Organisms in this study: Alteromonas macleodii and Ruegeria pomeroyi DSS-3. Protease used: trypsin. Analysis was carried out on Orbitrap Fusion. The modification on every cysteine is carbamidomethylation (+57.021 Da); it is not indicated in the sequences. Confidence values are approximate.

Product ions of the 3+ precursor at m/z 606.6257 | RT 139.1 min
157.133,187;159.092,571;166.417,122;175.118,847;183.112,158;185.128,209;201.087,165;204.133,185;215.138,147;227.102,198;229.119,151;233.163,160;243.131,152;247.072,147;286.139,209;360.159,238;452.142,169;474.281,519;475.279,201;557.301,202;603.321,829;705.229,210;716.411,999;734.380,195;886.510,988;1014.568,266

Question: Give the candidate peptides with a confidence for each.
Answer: WGEDGCVQGLLEWLR
Probability: 0.99

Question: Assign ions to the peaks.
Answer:
y5	716.411
y7	886.510
y1	175.118
y4	603.321
W immonium	159.092
y3	474.281
y8	1014.568
b6	705.229